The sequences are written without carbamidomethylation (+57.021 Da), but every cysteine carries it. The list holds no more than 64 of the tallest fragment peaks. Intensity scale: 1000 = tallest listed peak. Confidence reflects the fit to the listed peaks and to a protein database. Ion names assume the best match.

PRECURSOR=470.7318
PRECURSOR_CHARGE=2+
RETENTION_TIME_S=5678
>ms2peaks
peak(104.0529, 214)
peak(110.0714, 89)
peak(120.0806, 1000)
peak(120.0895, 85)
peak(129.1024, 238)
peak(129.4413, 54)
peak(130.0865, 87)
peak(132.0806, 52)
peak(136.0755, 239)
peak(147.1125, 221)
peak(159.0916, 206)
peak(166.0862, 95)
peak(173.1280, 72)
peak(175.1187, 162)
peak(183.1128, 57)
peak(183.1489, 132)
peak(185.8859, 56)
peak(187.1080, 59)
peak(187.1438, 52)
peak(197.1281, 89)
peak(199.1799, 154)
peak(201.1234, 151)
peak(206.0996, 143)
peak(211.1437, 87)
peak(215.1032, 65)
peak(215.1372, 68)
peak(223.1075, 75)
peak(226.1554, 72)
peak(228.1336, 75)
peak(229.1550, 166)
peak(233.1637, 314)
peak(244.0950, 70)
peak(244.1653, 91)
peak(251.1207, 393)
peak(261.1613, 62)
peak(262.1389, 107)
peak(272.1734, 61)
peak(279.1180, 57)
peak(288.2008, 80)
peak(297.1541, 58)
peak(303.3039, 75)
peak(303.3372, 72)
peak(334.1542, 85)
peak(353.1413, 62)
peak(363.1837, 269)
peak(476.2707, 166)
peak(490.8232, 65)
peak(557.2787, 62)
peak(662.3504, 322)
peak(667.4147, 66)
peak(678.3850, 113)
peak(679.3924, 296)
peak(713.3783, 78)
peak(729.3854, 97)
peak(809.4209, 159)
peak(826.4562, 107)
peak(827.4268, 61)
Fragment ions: [(104.05, "imm M"), (120.08, "imm F"), (129.10, "y1-H2O"), (130.09, "y1-NH3"), (147.11, "y1"), (159.09, "imm W"), (187.14, "internal LT-CO"), (197.13, "internal LT-H2O"), (215.14, "internal LT"), (251.12, "a2"), (262.14, "y2"), (279.12, "b2"), (334.15, "internal FW"), (363.18, "y3"), (476.27, "y4"), (662.35, "y5"), (809.42, "y6")]
Candidate sequences:
* MFWLTDK, probability 0.99
Elemental formula: C45H65N9O11S; Mass error: -3.6 ppm; Matched intensity: 48%; Cleavages seen: 6 of 6; Peptide ends: one end was not made by the enzyme; Order not shown by the fragments: none

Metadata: Digested with trypsin. For these spectra the fragmentation method was HCD.